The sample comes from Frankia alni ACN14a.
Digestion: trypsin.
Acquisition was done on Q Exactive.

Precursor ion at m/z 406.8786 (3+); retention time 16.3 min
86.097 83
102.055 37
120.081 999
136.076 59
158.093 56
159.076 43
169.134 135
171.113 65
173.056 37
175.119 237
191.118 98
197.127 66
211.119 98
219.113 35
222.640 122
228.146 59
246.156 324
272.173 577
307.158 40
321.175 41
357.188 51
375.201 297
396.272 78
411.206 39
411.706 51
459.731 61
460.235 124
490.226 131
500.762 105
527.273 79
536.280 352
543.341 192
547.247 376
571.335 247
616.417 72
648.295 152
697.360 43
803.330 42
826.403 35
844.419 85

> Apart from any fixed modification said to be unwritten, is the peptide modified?
Negative.

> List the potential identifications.
FARPVTGDEAR, probability 99%

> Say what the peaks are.
ion	m/z
imm(F)	120.081
y5+	547.247
y10++	536.280
y2+	246.156
y3+	375.201
b5+	571.335
y1+	175.119
a5+	543.341
y6+	648.295
int(PV-CO)	169.134
y4+	490.226
y9++	500.762
a2+	191.118
y10-H2O++	527.273
int(PV)	197.127
y2-H2O+	228.146
y1-NH3+	158.093
y3-H2O+	357.188
int(TG)	159.076
imm(E)	102.055
int(GD)	173.056
b2+	219.113
y8-H2O+	826.403

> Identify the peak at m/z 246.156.
Peak m/z 246.156 -> y2+: the last 2 residues (AR), charge 1+.